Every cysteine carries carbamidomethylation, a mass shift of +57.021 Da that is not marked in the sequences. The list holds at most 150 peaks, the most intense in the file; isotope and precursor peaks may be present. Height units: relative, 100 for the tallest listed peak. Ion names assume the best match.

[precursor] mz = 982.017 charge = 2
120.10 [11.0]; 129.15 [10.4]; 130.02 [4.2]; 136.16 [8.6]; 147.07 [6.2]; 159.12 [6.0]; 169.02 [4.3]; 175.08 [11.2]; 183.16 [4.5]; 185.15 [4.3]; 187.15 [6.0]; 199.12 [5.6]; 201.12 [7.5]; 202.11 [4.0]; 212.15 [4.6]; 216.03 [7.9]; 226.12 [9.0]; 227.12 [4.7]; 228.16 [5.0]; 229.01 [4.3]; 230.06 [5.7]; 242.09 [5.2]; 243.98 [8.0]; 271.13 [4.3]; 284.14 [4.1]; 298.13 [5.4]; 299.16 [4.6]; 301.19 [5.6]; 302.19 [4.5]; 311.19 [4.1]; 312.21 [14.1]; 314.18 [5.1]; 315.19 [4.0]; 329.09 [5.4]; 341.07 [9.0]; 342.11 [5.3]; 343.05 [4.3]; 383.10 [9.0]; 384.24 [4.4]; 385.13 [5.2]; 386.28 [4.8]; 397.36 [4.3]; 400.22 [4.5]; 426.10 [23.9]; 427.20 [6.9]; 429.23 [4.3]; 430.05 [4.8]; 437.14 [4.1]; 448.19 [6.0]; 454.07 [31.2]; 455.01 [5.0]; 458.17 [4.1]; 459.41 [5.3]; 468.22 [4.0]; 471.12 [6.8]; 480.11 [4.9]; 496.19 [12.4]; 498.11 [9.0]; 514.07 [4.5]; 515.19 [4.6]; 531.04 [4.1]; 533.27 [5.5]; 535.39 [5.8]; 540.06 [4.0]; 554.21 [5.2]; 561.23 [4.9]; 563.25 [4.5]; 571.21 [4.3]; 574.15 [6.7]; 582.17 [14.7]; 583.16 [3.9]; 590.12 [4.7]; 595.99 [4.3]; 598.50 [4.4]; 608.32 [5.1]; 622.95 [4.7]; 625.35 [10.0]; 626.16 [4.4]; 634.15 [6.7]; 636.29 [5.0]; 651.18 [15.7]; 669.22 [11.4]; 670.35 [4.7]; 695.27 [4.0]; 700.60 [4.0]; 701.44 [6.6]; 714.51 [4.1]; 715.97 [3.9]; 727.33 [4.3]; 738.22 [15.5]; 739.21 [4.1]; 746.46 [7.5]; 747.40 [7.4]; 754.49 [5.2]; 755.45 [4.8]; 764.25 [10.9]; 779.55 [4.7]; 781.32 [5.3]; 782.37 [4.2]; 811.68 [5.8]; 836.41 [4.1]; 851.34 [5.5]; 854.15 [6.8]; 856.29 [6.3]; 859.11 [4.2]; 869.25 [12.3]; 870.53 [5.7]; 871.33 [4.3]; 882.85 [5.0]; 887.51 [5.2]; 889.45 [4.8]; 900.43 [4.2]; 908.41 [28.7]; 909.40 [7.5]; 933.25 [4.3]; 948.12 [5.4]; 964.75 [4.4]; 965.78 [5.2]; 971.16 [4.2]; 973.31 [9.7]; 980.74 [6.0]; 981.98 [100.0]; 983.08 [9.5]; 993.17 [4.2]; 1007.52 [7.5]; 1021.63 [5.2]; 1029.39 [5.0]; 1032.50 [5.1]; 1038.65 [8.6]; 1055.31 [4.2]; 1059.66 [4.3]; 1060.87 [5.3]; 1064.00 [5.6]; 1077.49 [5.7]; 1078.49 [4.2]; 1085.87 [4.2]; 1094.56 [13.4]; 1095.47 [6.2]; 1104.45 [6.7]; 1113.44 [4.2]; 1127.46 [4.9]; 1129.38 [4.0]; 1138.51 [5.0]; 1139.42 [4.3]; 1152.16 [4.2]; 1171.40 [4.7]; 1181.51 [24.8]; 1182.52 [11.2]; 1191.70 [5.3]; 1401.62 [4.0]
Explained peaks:
175.08 y1
312.21 y2
383.10 y3
496.19 y4
625.35 y5
738.22 y6
908.41 y8
1007.52 y9
1094.56 y10
1181.51 y11
226.12 b2
341.07 b3
454.07 b4
582.17 b5
669.22 b6
869.25 b8
1077.49 y10-NH3
437.14 b4-NH3
651.18 b6-H2O
764.25 b7-H2O
426.10 a4
554.21 a5
973.31 p-H2O++
455.01 b4 M+1
583.16 b5 M+1
626.16 y5 M+1
670.35 b6 M+1
739.21 y6 M+1
909.40 y8 M+1
1078.49 y10-NH3 M+1
1182.52 y11 M+1
Ranking:
1. [Gln->pyro-Glu]-QNDIQSLSSVGLLELAHR (high, 99%)
Modified residues: cyclisation to pyroglutamate on the N-terminus
Theoretical neutral mass: 1962.0171 Da
Cleavages seen: 15 of 17
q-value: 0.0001
Precursor neutral mass: 1962.019 Da
Residues the ladder does not order: Q1-N2, G11-L12

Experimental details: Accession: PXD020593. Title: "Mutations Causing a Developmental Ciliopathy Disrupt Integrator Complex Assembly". The study's record names Drosophila melanogaster and Homo sapiens. enzyme=trypsin. Data acquired on Orbitrap Fusion. The fragment scans are low resolution (about ±0.5 m/z).